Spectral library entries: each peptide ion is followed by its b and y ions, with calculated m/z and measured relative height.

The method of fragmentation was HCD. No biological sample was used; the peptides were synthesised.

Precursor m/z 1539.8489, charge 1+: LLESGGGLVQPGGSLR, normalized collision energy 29
- [175.119, 27] y1
- [288.203, 6] y2
- [432.257, 7] y4
- [586.331, 36] y6
- [614.314, 7] b7
- [714.389, 11] y7
- [727.398, 14] b8
- [826.467, 17] b9
- [954.525, 37] b10
- [1097.606, 8] y12
- [1184.638, 100] y13

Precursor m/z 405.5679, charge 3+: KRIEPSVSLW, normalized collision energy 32
- [205.097, 100] y1
- [318.181, 8] y2
- [356.211, 23] b6(2+)
- [398.287, 10] b3
- [405.745, 13] b7(2+)
- [449.261, 16] b8(2+)
- [527.330, 41] b4
- [711.415, 39] b6
- [810.483, 15] b7
- [897.515, 37] b8

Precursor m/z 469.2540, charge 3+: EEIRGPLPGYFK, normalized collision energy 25
- [147.113, 2] y1
- [259.092, 2] b2
- [293.153, 1] b5(2+)
- [294.181, 5] y2
- [306.163, 64] y5(2+)
- [341.680, 1] b6(2+)
- [398.222, 1] b7(2+)
- [411.231, 1] y7(2+)
- [439.742, 1] y8(2+)
- [446.748, 1] b8(2+)
- [457.245, 4] y3
- [514.266, 15] y4
- [517.793, 6] y9(2+)
- [528.278, 1] b4
- [556.790, 1] b10(2+)
- [574.335, 14] y10(2+)
- [585.299, 3] b5
- [611.319, 100] y5
- [638.856, 4] y11(2+)
- [682.352, 1] b6
- [724.403, 2] y6
- [795.436, 6] b7
- [821.456, 1] y7
- [878.477, 1] y8
- [949.510, 1] b9
- [1112.573, 1] b10

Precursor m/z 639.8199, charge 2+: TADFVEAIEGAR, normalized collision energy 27
- [173.092, 32] b2
- [175.119, 3] y1
- [246.156, 1] y2
- [288.119, 55] b3
- [303.178, 15] y3
- [373.196, 1] y7(2+)
- [422.730, 2] y8(2+)
- [432.220, 21] y4
- [435.187, 25] b4
- [496.264, 1] y9(2+)
- [534.256, 14] b5
- [545.304, 21] y5
- [553.777, 1] y10(2+)
- [589.296, 1] y11(2+)
- [616.341, 39] y6
- [663.298, 4] b6
- [734.336, 4] b7
- [745.384, 100] y7
- [844.452, 48] y8
- [847.420, 1] b8
- [976.462, 1] b9
- [991.521, 19] y9
- [1104.521, 1] b11
- [1106.548, 34] y10
- [1177.585, 1] y11

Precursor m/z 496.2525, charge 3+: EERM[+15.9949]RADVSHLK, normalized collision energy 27
- [147.113, 36] y1
- [260.197, 22] y2
- [359.669, 3] b5(2+)
- [395.187, 1] b6(2+)
- [397.256, 1] y3
- [415.194, 1] b3
- [452.701, 18] b7(2+)
- [502.235, 2] b8(2+)
- [545.751, 7] b9(2+)
- [583.356, 8] y5
- [614.280, 100] b10(2+)
- [670.822, 76] b11(2+)
- [679.354, 1] y11(2+)
- [698.383, 2] y6
- [769.420, 1] y7
- [904.394, 1] b7

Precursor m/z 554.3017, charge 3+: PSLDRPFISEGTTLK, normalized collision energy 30
- [147.113, 14] y1
- [185.092, 11] b2
- [260.197, 5] y2
- [285.156, 2] b5(2+)
- [361.245, 2] y3
- [407.216, 5] b7(2+)
- [413.203, 1] b4
- [463.758, 2] b8(2+)
- [519.314, 5] y5
- [569.304, 2] b5
- [571.796, 3] b10(2+)
- [600.306, 5] b11(2+)
- [624.851, 6] y11(2+)
- [648.356, 3] y6
- [650.830, 3] b12(2+)
- [682.364, 9] y12(2+)
- [701.354, 3] b13(2+)
- [735.388, 10] y7
- [738.906, 35] y13(2+)
- [782.422, 100] y14(2+)
- [813.425, 4] b7
- [848.472, 4] y8
- [926.509, 2] b8
- [1092.594, 2] y10

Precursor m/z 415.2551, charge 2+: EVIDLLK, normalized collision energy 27
- [147.113, 22] y1
- [229.118, 27] b2
- [260.197, 26] y2
- [301.200, 21] y5(2+)
- [342.202, 19] b3
- [350.734, 1] y6(2+)
- [373.281, 26] y3
- [457.229, 1] b4
- [488.308, 100] y4
- [570.313, 1] b5
- [601.392, 77] y5
- [700.460, 3] y6

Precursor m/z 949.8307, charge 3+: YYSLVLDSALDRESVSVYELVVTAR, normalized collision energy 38
- [175.119, 70] y1
- [246.156, 9] y2
- [327.134, 54] b2
- [414.166, 38] b3
- [545.341, 15] y5
- [658.425, 31] y6
- [787.467, 18] y7
- [804.441, 44] y14(2+)
- [918.497, 9] y16(2+)
- [950.531, 65] y8
- [954.015, 11] y17(2+)
- [997.531, 100] y18(2+)
- [1049.599, 12] y9
- [1055.045, 37] y19(2+)
- [1111.587, 52] y20(2+)
- [1136.631, 28] y10
- [1161.121, 43] y21(2+)
- [1217.663, 12] y22(2+)
- [1261.179, 53] y23(2+)
- [1322.731, 11] y12

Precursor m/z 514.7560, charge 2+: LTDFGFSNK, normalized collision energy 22
- [147.113, 2] y1
- [215.139, 53] b2
- [261.156, 2] y2
- [330.166, 12] b3
- [348.188, 6] y3
- [350.177, 1] y6(2+)
- [407.690, 2] y7(2+)
- [458.214, 6] y8(2+)
- [477.234, 4] b4
- [495.256, 5] y4
- [534.256, 2] b5
- [552.278, 27] y5
- [681.324, 3] b6
- [699.346, 22] y6
- [768.356, 1] b7
- [814.373, 100] y7
- [882.399, 1] b8
- [915.421, 36] y8

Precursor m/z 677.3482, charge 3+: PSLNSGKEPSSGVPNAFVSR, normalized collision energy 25
- [175.119, 3] y1
- [185.092, 10] b2
- [298.176, 3] b3
- [361.219, 3] y3
- [395.714, 79] y7(2+)
- [407.209, 2] b8(2+)
- [412.219, 5] b4
- [445.248, 3] y8(2+)
- [455.735, 3] b9(2+)
- [499.251, 5] b5
- [508.288, 4] y4
- [542.767, 2] b11(2+)
- [556.273, 2] b6
- [571.278, 13] b12(2+)
- [579.325, 7] y5
- [609.317, 8] y12(2+)
- [620.812, 47] b13(2+)
- [669.338, 4] b14(2+)
- [693.368, 11] y6
- [766.397, 3] y15(2+)
- [790.421, 100] y7
- [809.913, 3] y16(2+)
- [813.410, 6] b8
- [866.934, 11] y17(2+)
- [923.476, 10] y18(2+)
- [946.510, 4] y9
- [966.992, 12] y19(2+)
- [1033.542, 4] y10
- [1141.548, 3] b12
- [1217.627, 3] y12
- [1240.617, 19] b13

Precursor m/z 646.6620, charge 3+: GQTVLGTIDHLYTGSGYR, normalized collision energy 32
- [175.119, 4] y1
- [186.087, 35] b2
- [287.135, 18] b3
- [338.182, 1] y2
- [386.203, 3] b4
- [395.204, 3] y3
- [527.259, 17] y9(2+)
- [539.257, 12] y5
- [584.773, 12] y10(2+)
- [640.305, 26] y6
- [641.315, 12] y11(2+)
- [691.839, 11] y12(2+)
- [720.349, 82] y13(2+)
- [776.891, 100] y14(2+)
- [803.368, 52] y7
- [826.426, 36] y15(2+)
- [876.949, 41] y16(2+)
- [885.468, 1] b9
- [916.452, 30] y8
- [1053.511, 18] y9
- [1168.538, 20] y10
- [1281.622, 5] y11
- [1439.691, 5] y13
- [1552.775, 2] y14

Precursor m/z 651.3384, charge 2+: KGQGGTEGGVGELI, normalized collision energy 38
- [132.102, 42] y1
- [186.124, 10] b2
- [245.186, 100] y2
- [314.182, 16] b3
- [329.661, 2] b7(2+)
- [358.172, 6] b8(2+)
- [371.204, 9] b4
- [386.683, 6] b9(2+)
- [428.225, 11] b5
- [436.217, 2] b10(2+)
- [464.728, 5] b11(2+)
- [529.273, 14] b6
- [658.315, 26] b7
- [715.337, 18] b8
- [772.358, 99] b9
- [871.427, 47] b10
- [928.448, 54] b11
- [1057.491, 84] b12
- [1170.575, 4] b13

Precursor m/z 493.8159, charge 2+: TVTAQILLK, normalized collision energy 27
- [147.113, 3] y1
- [201.123, 31] b2
- [260.197, 3] y2
- [302.171, 3] b3
- [307.715, 1] y5(2+)
- [343.234, 1] y6(2+)
- [373.208, 1] b4
- [373.281, 3] y3
- [393.758, 3] y7(2+)
- [443.292, 1] y8(2+)
- [486.365, 2] y4
- [501.267, 1] b5
- [614.424, 5] y5
- [685.461, 10] y6
- [786.508, 100] y7
- [840.519, 1] b8
- [885.577, 1] y8